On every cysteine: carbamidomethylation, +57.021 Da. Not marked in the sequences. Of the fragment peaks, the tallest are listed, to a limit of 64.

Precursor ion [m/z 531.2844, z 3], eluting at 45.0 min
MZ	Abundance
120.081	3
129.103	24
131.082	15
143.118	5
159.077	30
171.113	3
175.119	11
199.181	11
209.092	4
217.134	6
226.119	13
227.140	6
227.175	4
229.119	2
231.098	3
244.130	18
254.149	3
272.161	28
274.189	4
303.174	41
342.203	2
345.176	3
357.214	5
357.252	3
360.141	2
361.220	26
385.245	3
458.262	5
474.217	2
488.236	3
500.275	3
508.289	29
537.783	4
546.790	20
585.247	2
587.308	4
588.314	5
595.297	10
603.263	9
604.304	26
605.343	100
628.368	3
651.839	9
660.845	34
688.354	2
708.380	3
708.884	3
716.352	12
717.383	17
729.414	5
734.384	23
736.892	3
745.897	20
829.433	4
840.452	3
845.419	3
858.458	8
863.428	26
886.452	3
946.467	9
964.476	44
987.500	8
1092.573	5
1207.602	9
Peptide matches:
1. TGLIDKTQ[+0.9840]EPFSVR	0.99
Modifications: deamidation on Q8; Elemental formula: C70H114N18O24; Precursor mass error: +3.8 ppm; Intensity explained: 88%; Taxon: Homo sapiens; Precursor neutral mass: 1590.831 Da; Order not fixed by the main ion series: none
Labelled peaks: 120.081 (immonium F); 131.082 (a2); 143.118 (int(GL-CO)); 159.077 (b2); 171.113 (int(GL)); 175.119 (y1); 199.181 (int(LI-CO)); 227.175 (int(LI)); 229.119 (int(ID)); 231.098 (int(TQ[+0.9840])); 244.130 (int(DK)); 254.149 (b3-H2O); 272.161 (b3); 274.189 (y2); 303.174 (y5^2+); 342.203 (int(LID)); 345.176 (int(DKT)); 357.214 (int(IDK)); 357.252 (a4); 360.141 (int(TQ[+0.9840]E)); 361.220 (y3); 385.245 (b4); 458.262 (int(IDKT)); 474.217 (int(DKTQ[+0.9840])); 488.236 (int(KTQ[+0.9840]E)); 500.275 (b5); 508.289 (y4); 537.783 (y9-H2O^2+); 546.790 (y9^2+); 588.314 (y5-NH3); 595.297 (y10-H2O^2+); 604.304 (y10^2+); 605.343 (y5); 628.368 (b6); 651.839 (y11-H2O^2+); 660.845 (y11^2+); 708.380 (y12-H2O^2+); 708.884 (y12-H2O^2+ iso1); 717.383 (y12^2+); 729.414 (b7); 734.384 (y6); 736.892 (y13-H2O^2+); 745.897 (y13^2+); 840.452 (b8-H2O); 845.419 (y7-H2O); 858.458 (b8); 863.428 (y7); 946.467 (y8-H2O); 964.476 (y8); 987.500 (b9); 1092.573 (y9); 1207.602 (y10)

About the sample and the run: The biological material was derived from Homo sapiens. For digestion, trypsin was used. The technique used to fragment the peptides was HCD.